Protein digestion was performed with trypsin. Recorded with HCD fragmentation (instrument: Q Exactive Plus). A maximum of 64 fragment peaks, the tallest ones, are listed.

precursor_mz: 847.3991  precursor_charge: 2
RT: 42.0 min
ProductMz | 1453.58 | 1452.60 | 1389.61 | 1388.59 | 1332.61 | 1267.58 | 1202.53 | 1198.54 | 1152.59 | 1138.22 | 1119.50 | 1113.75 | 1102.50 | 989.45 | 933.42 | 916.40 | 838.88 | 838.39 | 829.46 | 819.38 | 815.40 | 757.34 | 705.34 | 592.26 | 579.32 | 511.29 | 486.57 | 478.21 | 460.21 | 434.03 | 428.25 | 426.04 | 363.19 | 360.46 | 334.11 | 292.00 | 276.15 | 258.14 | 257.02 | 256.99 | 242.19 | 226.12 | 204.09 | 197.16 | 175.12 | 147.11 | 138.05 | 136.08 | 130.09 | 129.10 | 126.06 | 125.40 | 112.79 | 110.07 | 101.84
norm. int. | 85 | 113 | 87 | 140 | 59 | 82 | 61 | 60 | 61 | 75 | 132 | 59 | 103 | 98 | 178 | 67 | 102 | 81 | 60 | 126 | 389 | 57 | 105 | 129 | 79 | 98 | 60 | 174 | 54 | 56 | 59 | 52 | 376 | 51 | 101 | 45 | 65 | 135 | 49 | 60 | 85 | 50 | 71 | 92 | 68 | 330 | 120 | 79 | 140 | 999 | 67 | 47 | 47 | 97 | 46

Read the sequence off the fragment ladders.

Since the precursor at m/z 847.3991 has charge 2+, its neutral mass is 1692.784 Da.

y ions, from the C-terminus, starting at water plus a proton (19.018):
y1 147.11: +128.09 = K
y2 276.15: +129.04 = E
y3 363.19: +87.04 = S
y4 478.21: +115.02 = D
y5 592.26: +114.05 = N
y6 705.34: +113.08 = L/I
y7 819.38: +114.04 = N
y8 933.42: +114.04 = N
y9 1119.50: +186.08 = W
y? 1452.60: +333.10 = a gap that could be M(+15.99) + W
From the final y ion to the full peptide (MH+): 241.19 = a gap that could be K + L/I

Take a proton (1.007) as the start and read the b series from the N-terminus:
b2 242.19: +241.18 = a gap that could be K + L/I
b? 428.25: +186.06 = a gap that could be W, or A + D, or E + G
b? 989.45: +561.20 = a gap that this step does not resolve

From b 428.25, y 1119.50 and the neutral mass: 147.05 = M(+15.99)

From these steps alone: [241.18][186.06]M[Oxidation]WNNLNDSEK. Mass does not tell L from I, so L stands for either.

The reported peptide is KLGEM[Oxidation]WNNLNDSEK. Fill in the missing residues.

Gap 241.18 -> KL (241.179)
Gap 186.06 -> GE (186.064)
Calculated mass 1692.778 Da; observed 1692.784 Da.

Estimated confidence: 0.99
Fragment annotation:
- 147.11: y1
- 276.15: y2
- 363.19: y3
- 478.21: y4
- 592.26: y5
- 705.34: y6
- 819.38: y7
- 933.42: y8
- 1119.50: y9
- 1452.60: y12
- 242.19: b2
- 428.25: b4
- 989.45: b8
- 129.10: y1-H2O
- 130.09: y1-NH3
- 258.14: y2-H2O
- 460.21: y4-H2O
- 916.40: y8-NH3
- 511.29: b5-CH4SO
- 815.40: precursor-CH4SO^2
- 838.39: precursor-H2O^2
- 838.88: precursor-NH3^2
- 334.11: internal-GEM[Oxidation]